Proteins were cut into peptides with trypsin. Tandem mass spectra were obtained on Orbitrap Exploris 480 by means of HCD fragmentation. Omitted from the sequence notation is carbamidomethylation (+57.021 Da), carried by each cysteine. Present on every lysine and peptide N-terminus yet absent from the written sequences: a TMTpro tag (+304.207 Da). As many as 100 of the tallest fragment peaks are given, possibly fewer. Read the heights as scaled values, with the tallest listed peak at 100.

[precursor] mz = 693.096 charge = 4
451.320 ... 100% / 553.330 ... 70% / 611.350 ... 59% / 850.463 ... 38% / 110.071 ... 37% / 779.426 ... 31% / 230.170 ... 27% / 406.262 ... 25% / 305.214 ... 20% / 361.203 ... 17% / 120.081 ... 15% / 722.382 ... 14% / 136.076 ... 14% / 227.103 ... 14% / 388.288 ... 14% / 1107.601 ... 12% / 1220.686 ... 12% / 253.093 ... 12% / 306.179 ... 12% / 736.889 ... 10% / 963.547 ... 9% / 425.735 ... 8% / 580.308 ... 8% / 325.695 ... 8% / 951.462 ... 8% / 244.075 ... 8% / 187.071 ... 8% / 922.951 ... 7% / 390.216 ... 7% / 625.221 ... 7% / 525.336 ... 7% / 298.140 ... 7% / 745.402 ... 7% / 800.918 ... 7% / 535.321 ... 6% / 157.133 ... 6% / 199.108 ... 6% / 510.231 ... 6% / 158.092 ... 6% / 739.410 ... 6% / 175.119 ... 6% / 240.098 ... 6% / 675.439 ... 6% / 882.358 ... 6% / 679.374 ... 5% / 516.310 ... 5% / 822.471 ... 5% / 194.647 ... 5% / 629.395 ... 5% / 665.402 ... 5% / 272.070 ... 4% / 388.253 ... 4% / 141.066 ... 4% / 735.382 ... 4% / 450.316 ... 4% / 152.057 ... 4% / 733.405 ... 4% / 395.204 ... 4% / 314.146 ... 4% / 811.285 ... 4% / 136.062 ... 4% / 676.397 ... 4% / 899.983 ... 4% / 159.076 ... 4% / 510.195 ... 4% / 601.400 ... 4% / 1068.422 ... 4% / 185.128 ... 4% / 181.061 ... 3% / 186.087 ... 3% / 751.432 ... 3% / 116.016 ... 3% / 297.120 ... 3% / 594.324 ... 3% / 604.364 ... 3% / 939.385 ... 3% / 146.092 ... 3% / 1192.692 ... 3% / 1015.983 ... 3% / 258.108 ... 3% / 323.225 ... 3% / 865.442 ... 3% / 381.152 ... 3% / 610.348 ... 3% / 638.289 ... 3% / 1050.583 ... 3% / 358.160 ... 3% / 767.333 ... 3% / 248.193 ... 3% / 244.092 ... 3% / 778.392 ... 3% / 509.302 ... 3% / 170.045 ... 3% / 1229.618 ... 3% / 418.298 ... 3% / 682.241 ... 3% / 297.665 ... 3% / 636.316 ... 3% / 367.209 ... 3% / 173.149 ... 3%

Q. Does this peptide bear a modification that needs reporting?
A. No.

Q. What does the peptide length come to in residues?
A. Residue count: 19.

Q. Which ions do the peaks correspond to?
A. H immonium = 110.071 | F immonium = 120.081 | internal AI-CO = 157.133 | internal GE-CO = 159.076 | internal AI = 185.128 | internal GE = 187.071 | internal PE-CO = 199.108 | internal PE = 227.103 | internal QE-H2O = 240.098 | internal DQ = 244.092 | internal HD = 253.093 | internal QE = 258.108 | y2-NH3++ = 297.665 | internal PEA = 298.140 | whole tag = 305.214 | y2++ = 306.179 | internal HDQ = 381.152 | internal SGIH = 395.204 | b1 = 406.262 | y1 = 451.320 | internal HDQE = 510.195 | a2 = 525.336 | b2-H2O = 535.321 | b2 = 553.330 | y2-NH3 = 594.324 | y2 = 611.350 | b10++ = 679.374 | y3-NH3 = 722.382 | b11++ = 736.889 | y3 = 739.410 | a4 = 751.432 | b4 = 779.426 | b12++ = 800.918 | a5 = 822.471 | b5 = 850.463 | b13++ = 865.442 | b14++ = 922.951 | b15++ = 951.462 | b6 = 963.547 | b16++ = 1015.983 | b7 = 1050.583 | b8 = 1107.601 | a9 = 1192.692 | b9 = 1220.686

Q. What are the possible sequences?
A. TFPEAISGIHDQEDGEQCK
Match confidence: 99%

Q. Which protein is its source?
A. Nebulin-related-anchoring protein (NRAP, Q86VF7), residues 78 to 96.

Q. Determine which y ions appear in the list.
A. y1, y2 and y3.

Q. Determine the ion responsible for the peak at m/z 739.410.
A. m/z 739.410 is due to y3, that is, the last 3 residues (QCK), charge 1+.